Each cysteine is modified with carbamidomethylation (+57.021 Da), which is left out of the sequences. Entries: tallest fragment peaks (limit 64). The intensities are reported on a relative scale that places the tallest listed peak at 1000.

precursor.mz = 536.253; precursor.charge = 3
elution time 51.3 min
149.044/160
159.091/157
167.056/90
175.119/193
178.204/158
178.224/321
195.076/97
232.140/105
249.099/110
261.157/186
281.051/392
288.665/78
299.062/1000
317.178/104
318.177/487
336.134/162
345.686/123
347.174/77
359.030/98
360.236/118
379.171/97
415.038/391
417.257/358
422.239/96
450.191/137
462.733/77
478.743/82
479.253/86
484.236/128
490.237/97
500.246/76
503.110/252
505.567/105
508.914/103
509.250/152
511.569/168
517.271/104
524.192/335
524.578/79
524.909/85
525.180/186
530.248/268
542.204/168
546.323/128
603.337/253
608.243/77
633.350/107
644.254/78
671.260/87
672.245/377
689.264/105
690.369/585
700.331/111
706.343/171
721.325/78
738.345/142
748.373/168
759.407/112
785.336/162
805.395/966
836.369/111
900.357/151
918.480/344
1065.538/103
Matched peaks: 175.12 y(1); 417.26 y(2); 603.34 y(3); 690.37 y(4); 345.69 y(4)++; 805.40 y(5); 918.48 y(6); 1065.54 y(7); 542.20 b(4); 689.26 b(5); 524.19 b(4)-H2O; 525.18 b(4)-NH3; 671.26 b(5)-H2O; 672.25 b(5)-NH3; 336.13 b(5)-H2O++; 785.34 b(6)-NH3; 900.36 b(7)-NH3; 450.19 b(7)-H2O++; 530.25 prec-H2O+++; 159.09 Imm-W
Proposed sequence: QM[+15.9949]EHFLDSWK[+114.0429]R
Estimated confidence: 99%
Alternatives: none
Mods: oxidation on M2 and a diglycine remnant of ubiquitin on K10
Calculated mass: 1605.7358 Da
Explained intensity: 43%
Cleavages seen: 7 of 10
Protein: E3 ubiquitin-protein ligase RNF213 (RNF213, Q63HN8)
Position in protein: 1679-1689
Species: Homo sapiens
Order not fixed by the main ion series: Q1-H4

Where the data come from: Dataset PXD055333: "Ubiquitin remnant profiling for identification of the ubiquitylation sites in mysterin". The specimen is from Homo sapiens. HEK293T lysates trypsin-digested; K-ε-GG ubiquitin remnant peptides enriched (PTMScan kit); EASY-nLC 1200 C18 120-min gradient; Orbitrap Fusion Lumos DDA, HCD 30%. Conditions of this sample: strain: HEK293T; material: cells; genotype: mysterin wild type overexpression; extract: K-ε-GG ubiquitin remnant peptide enrichment. The peptides come from proteins digested with trypsin. The instrument in this experiment was Orbitrap Fusion Lumos; ions were fragmented by HCD.